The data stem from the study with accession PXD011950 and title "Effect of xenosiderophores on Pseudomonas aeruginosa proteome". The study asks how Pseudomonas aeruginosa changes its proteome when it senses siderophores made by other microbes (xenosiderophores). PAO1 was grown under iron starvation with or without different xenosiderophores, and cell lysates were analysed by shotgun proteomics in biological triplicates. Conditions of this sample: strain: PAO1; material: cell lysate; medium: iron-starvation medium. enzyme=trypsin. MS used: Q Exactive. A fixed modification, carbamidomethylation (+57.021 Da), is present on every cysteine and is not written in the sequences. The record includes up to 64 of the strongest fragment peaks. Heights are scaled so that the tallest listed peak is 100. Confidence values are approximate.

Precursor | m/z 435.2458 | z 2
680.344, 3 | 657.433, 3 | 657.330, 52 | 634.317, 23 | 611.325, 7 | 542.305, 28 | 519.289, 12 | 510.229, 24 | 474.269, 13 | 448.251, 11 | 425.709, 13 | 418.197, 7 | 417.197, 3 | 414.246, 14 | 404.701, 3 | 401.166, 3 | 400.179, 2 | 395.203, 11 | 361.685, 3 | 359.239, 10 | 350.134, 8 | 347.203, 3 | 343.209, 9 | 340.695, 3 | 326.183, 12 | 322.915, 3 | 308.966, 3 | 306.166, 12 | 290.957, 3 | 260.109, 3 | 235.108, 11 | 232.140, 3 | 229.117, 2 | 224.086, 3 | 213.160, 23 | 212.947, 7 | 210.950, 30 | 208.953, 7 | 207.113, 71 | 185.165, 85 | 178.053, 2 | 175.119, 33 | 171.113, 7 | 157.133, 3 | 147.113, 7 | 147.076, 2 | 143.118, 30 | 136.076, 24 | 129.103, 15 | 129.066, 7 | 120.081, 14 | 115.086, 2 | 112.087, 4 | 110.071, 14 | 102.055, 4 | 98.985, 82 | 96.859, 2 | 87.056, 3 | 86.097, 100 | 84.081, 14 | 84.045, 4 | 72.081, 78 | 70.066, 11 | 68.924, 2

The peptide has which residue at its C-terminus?
R, that is, arginine.

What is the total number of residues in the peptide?
Number of residues: 9.

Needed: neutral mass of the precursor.
With 1.00728 as the proton mass, (m/z − 1.00728) × 2 = 868.477 Da.

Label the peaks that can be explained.
175.119: y1+ +R; 343.209: y3+ +PA; 414.246: y4+ +A; 542.305: y6+ +GA; 657.330: y7+ +D; 213.160: b2+ +VL; 326.183: y3-NH3+; 185.165: a2+; 129.066: int GA; 229.117: int LD; 70.066: imm P; 72.081: imm V; 86.097: imm L/I; 112.087: imm R-NH3

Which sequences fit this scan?
- VLDGAAPAR	98%

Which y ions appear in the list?
y1, y3, y4, y6 and y7.

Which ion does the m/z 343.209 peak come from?
The m/z 343.209 peak is y3+, meaning the last 3 residues (PAR), charge 1+.